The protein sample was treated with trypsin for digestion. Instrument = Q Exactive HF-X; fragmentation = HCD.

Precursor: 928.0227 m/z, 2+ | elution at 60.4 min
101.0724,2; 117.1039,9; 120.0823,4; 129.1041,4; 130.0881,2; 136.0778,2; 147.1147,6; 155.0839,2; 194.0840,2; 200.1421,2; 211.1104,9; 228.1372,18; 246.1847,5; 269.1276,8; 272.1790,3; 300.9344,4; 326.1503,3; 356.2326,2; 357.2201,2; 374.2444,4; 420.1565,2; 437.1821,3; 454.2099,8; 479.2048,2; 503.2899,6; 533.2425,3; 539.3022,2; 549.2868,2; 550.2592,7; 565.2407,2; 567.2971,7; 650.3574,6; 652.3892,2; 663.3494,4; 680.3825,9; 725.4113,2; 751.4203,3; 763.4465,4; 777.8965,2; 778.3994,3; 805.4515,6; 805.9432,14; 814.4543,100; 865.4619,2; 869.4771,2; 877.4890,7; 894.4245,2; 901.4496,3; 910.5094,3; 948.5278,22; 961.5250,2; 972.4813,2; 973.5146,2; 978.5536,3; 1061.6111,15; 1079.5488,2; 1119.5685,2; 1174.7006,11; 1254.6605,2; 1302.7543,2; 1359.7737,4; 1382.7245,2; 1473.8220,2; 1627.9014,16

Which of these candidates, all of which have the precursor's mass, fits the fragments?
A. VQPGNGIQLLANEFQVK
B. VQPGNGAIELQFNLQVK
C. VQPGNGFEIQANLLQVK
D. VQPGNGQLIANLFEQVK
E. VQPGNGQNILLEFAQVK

Final answer: D, VQPGNGQLIANLFEQVK. The b and y ions that match come to 13 for A, 11 for B, 10 for C, 17 for D and 11 for E.

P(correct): 0.99
Fragment assignments:
m/z 814.4543: y(15)++
m/z 948.5278: y(8)+
m/z 228.1372: b(2)+
m/z 1627.9014: y(15)+
m/z 1061.6111: y(9)+
m/z 805.9432: y(15)-NH3++
m/z 1174.7006: y(10)+
m/z 211.1104: b(2)-NH3+
m/z 454.2099: internal PGNGQ
m/z 269.1276: internal PGN
m/z 877.4890: y(7)+
m/z 567.2971: internal PGNGQL
m/z 650.3574: y(5)+
m/z 147.1147: y(1)+
m/z 503.2899: y(4)+
m/z 805.4515: y(15)-H2O++
m/z 246.1847: y(2)+
m/z 1359.7737: y(12)+
m/z 374.2444: y(3)+
m/z 120.0823: Imm-F
m/z 129.1041: y(1)-H2O+
m/z 763.4465: y(6)+
m/z 978.5536: b(10)+
m/z 326.1503: internal PGNG
m/z 1302.7543: y(11)+
m/z 130.0881: y(1)-NH3+
m/z 357.2201: y(3)-NH3+
m/z 200.1421: a(2)+
m/z 869.4771: y(16)-H2O++
m/z 155.0839: internal PG
m/z 1473.8220: y(13)+
m/z 961.5250: b(10)-NH3+
m/z 356.2326: y(3)-H2O+
m/z 101.0724: Imm-Q